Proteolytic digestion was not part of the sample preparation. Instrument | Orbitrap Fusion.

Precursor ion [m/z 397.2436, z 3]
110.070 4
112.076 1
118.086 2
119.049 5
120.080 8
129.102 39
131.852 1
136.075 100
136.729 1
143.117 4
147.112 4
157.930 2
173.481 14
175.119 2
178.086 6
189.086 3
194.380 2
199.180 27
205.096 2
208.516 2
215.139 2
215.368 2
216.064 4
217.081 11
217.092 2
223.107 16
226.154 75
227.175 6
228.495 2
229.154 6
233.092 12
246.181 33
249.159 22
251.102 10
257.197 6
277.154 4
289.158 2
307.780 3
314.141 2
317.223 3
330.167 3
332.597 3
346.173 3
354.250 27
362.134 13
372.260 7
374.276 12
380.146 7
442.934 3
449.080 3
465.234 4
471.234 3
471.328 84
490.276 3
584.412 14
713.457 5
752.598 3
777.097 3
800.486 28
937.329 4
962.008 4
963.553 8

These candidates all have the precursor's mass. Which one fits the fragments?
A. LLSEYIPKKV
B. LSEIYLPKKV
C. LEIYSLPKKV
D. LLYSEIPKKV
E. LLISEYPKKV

(D)

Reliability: 0.99
Assignments: imm. Y (136.08); y4 (471.33); internal-PK (226.15); y2 (246.18); y7 (800.49); a2 (199.18); internal-PKK (354.25); internal-LY-CO (249.16); internal-YS-CO (223.11); y5 (584.41); internal-YSE-H2O (362.13); y3 (374.28); internal-YS-H2O (233.09); internal-SE (217.08); internal-YS (251.10); y8 (963.55); internal-YSE (380.15); b2 (227.18); internal-KK (257.20); y2-NH3 (229.15); y6 (713.46); internal-LY (277.15); internal-SEI (330.17); internal-SE-CO (189.09); y1 (118.09)